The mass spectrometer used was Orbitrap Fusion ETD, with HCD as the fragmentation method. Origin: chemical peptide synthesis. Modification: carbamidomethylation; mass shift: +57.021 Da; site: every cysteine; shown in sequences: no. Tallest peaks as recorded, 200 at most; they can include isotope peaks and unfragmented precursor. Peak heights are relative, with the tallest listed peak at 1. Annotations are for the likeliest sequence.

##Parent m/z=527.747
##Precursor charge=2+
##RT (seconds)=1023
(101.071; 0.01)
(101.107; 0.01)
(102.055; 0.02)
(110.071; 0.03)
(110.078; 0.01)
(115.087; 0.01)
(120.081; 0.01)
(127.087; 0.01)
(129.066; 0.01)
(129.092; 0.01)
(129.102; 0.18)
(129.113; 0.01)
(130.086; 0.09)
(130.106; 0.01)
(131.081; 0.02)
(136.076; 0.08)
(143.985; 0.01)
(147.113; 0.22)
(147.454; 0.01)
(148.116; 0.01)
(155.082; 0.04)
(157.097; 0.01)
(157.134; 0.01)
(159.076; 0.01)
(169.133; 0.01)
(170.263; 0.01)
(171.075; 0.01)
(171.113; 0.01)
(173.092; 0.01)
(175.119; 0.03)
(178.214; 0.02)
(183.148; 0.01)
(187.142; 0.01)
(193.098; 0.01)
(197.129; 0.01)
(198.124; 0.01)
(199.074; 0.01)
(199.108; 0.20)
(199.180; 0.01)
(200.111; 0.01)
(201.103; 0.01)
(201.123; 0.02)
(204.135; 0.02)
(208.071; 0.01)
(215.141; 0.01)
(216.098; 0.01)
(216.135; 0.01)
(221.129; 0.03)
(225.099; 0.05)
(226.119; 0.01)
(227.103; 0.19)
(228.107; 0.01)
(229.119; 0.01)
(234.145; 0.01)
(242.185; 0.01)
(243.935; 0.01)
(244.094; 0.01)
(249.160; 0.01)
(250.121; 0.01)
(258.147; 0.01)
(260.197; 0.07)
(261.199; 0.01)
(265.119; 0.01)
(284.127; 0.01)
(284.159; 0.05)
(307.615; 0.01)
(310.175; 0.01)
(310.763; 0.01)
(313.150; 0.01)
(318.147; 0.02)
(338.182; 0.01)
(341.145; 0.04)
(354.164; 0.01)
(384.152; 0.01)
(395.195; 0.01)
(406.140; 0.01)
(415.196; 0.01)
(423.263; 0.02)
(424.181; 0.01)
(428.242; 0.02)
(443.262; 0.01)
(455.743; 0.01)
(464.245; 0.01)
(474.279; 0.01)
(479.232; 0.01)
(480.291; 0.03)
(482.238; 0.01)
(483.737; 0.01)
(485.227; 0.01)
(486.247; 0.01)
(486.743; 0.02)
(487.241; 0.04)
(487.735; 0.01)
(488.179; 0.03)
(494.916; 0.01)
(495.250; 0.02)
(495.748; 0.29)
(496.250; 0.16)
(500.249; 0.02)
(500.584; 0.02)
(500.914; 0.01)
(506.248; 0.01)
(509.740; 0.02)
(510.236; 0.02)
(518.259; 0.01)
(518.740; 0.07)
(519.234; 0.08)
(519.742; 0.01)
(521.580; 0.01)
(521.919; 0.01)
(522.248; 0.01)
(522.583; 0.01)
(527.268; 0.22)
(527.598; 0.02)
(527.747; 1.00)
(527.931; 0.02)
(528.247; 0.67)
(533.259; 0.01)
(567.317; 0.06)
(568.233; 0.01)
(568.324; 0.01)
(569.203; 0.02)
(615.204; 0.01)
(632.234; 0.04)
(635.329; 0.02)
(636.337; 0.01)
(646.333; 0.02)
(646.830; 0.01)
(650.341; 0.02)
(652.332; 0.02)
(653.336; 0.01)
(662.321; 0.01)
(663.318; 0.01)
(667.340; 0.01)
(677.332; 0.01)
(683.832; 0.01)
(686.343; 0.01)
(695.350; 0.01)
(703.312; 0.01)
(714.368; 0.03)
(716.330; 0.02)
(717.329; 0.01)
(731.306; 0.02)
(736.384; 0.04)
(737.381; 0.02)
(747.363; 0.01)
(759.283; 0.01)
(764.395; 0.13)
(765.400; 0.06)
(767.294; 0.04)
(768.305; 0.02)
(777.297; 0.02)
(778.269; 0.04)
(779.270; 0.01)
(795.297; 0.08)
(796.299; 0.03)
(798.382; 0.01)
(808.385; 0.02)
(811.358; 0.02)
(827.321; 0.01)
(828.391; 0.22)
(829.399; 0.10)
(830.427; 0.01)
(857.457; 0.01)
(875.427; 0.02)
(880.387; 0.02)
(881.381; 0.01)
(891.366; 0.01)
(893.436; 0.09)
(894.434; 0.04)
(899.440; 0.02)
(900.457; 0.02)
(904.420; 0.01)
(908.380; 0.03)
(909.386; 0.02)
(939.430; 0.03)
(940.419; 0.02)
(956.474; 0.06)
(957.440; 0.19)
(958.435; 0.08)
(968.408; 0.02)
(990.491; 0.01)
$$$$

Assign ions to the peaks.
147.113 is y1 +K; 260.197 is y2 +I; 423.263 is y3 +Y; 567.317 is y5 +SG; 284.159 is y5 2+; 828.391 is y7 +NM(+15.99); 957.440 is y8 +E; 227.103 is b2 +PE; 341.145 is b3 +N; 488.179 is b4 +M(+15.99); 632.234 is b6 +SG; 795.297 is b7 +Y; 908.380 is b8 +I; 129.102 is y1-H2O; 130.086 is y1-NH3; 242.185 is y2-H2O; 650.341 is y6-CH4SO; 764.395 is y7-CH4SO; 811.358 is y7-NH3; 893.436 is y8-CH4SO; 939.430 is y8-H2O; 424.181 is b4-CH4SO; 568.233 is b6-CH4SO; 615.204 is b6-NH3; 731.306 is b7-CH4SO; 778.269 is b7-NH3; 199.108 is a2; 313.150 is a3; 767.294 is a7; 880.387 is a8; 495.748 is p-CH4SO 2+; 518.740 is p-H2O 2+; 519.234 is p-NH3 2+; 527.747 is p 2+; 216.098 is EN-CO internal; 244.094 is EN internal; 406.140 is NM(+15.99)SG internal; 101.107 is imm K; 102.055 is imm E; 136.076 is imm Y; 130.106 is y1-H2O M+1; 148.116 is y1 M+1; 200.111 is a2 M+1; 228.107 is b2 M+1; 261.199 is y2 M+1; 496.250 is p-CH4SO 2+ M+1; 519.742 is p-NH3 2+ M+1; 528.247 is p 2+ M+1; 568.324 is y5 M+1; 765.400 is y7-CH4SO M+1; 768.305 is a7 M+1; 779.270 is b7-NH3 M+1; 796.299 is b7 M+1; 829.399 is y7 M+1; 881.381 is a8 M+1; 894.434 is y8-CH4SO M+1; 909.386 is b8 M+1; 940.419 is y8-H2O M+1; 958.435 is y8 M+1

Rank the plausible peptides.
PENM(+15.99)SGYIK [confident]

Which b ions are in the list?
b2, b3, b4, b6, b7 and b8.

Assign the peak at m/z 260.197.
Identity of m/z 260.197: y2 - the last 2 residues (IK), charge 1+.

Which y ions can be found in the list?
y1, y2, y3, y5, y7 and y8.